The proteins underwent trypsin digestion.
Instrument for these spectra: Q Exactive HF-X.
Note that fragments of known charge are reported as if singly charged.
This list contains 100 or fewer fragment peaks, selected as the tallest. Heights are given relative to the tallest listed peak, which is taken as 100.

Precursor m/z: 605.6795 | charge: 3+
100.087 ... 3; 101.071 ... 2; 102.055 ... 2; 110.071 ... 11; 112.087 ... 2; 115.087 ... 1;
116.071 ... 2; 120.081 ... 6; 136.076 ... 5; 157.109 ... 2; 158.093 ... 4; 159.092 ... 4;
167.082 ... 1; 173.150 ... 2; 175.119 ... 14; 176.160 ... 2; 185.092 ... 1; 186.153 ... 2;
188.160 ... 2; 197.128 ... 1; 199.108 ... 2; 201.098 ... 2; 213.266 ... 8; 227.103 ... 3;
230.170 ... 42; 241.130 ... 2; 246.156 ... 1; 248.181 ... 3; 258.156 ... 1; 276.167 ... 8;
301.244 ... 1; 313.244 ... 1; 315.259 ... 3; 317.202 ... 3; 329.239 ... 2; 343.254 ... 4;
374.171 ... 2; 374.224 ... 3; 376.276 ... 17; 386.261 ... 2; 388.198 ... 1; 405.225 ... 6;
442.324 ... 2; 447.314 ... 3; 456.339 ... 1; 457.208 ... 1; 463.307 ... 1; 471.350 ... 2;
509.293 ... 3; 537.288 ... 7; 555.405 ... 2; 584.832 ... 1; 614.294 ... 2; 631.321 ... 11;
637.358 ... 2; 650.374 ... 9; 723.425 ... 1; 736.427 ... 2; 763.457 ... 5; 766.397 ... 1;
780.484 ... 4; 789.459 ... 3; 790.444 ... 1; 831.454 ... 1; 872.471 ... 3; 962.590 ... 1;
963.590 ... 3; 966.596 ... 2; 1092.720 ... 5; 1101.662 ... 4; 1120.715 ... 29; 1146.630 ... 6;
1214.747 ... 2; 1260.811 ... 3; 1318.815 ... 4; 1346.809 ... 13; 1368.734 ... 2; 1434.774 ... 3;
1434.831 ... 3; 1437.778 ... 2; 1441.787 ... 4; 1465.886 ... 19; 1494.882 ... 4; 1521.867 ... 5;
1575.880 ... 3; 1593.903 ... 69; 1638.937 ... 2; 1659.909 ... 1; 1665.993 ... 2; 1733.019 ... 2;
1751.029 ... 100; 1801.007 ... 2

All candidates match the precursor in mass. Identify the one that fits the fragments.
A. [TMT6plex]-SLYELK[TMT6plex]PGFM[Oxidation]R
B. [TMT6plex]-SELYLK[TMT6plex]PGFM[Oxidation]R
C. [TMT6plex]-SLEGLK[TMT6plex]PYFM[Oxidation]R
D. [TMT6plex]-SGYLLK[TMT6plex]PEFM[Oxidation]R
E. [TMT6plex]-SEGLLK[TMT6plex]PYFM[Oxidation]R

The peptide is [TMT6plex]-SGYLLK[TMT6plex]PEFM[Oxidation]R (D). The matched b and y ions number 3 for A, 3 for B, 3 for C, 8 for D and 3 for E.

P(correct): 0.99
Ions assigned: cleaved tag at 230.17, b6 at 1120.72, y1 at 175.12, b8 at 1346.81, y5-CH4SO at 631.32, b4 at 650.37, b3 at 537.29, imm. F at 120.08, y3-CH4SO at 405.23, a6 at 1092.72, b5 at 763.46, imm. Y at 136.08, a8 at 1318.82, y1-NH3 at 158.09, y7-CH4SO at 1101.66, a3 at 509.29, y10-CH4SO at 1434.83, b1 at 317.20, b2 at 374.22, imm. R-NH3 at 112.09, imm. E at 102.06, y1-H2O at 157.11, y8-CH4SO at 1214.75, y2-CH4SO at 258.16